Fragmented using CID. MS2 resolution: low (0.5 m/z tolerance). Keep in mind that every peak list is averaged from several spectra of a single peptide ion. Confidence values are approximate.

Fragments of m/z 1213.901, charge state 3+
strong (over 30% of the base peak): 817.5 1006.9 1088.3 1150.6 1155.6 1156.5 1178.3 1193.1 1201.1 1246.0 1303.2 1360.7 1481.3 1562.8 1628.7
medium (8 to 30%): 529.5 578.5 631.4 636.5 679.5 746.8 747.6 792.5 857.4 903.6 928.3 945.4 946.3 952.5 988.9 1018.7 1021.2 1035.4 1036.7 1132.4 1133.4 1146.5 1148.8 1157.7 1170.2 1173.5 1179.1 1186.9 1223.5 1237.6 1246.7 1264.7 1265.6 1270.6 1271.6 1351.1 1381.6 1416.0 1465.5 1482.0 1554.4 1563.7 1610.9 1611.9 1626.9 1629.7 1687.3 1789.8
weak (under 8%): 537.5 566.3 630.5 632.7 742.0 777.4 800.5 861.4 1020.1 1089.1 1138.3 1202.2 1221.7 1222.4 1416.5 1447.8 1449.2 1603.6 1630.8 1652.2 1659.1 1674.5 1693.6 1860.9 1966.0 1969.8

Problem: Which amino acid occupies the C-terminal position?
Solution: H, that is, histidine.

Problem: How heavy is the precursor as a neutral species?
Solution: Evaluating 3 × (m/z − 1.00728) gives 3638.681 Da.

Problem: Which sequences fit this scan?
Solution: APVTFYLENDAPM(ox)YPQQM(ox)LQDPIQADLQHPH (0.99)

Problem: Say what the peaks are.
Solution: y(10)++ (578.5), y(5)+ (631.4), b(6)+ (679.5), b(7)+ (792.5), y(7)+ (817.5), y(8)+ (945.4), y(8)+ M+1 (946.3), y(17)++ (1006.9), b(9)+ (1035.4), y(18)++ (1088.3), b(10)+ (1150.6), y(10)+ (1155.6), y(10)+ M+1 (1156.5), y(20)-H2O++ (1201.1), b(11)+ (1221.7), y(21)++ (1246.0), y(11)+ (1270.6), y(11)+ M+1 (1271.6), y(22)++ (1303.2), y(23)-H2O++ (1351.1), y(12)-NH3+ (1381.6), y(25)++ (1481.3), y(26)++ (1562.8), b(14)+ (1628.7), b(14)+ M+1 (1629.7)

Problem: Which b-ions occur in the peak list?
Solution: b6, b7, b9, b10, b11 and b14.